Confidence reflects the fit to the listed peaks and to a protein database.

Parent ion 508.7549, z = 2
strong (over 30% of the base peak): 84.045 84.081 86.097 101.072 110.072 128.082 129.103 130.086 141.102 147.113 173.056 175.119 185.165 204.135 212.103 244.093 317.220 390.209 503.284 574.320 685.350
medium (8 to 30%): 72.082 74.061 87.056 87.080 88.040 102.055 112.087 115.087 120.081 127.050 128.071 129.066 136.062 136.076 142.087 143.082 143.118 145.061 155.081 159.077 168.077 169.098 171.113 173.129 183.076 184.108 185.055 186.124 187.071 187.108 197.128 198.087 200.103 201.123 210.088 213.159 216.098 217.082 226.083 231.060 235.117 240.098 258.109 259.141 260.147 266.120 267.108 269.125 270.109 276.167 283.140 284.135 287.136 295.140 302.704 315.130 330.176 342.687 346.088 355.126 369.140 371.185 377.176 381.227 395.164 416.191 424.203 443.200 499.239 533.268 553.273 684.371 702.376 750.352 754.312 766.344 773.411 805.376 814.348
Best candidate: GDAAQAGELGK (secure, 99%)
Modifications: none
Molecular formula: C41H69N13O17
Monoisotopic mass: 1015.4934 Da
Mass error: +1.8 ppm
Cleavages seen: 8 of 10
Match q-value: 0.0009
Species: Caenorhabditis elegans
Neutral mass: 1015.495 Da
Peak identities: y1 +K 147.113, y2 +G 204.135, y3 +L 317.220, y5 +GE 503.284, y6 +A 574.320, y7 +Q 702.376, y8 +A 773.411, b2 +GD 173.056, b3 +A 244.093, b4 +A 315.130, y1-H2O 129.103, y1-NH3 130.086, y2-H2O 186.124, y2-NH3 187.108, y7-H2O 684.371, y7-NH3 685.350, y7-H2O++ 342.687, b3-H2O 226.083, a2 145.061, a3 216.098, a4 287.136, internal-DAA 258.109, Imm-E-H2O 84.045, Imm-K-NH3 84.081, Imm-L/I 86.097, Imm-D 88.040, Imm-Q 101.072, Imm-E 102.055

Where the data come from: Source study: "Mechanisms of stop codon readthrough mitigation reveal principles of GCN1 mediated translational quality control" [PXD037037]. Species listed for the study: Caenorhabditis elegans and Homo sapiens. Proteins were proteolysed with trypsin. These are HCD spectra acquired on Q Exactive HF.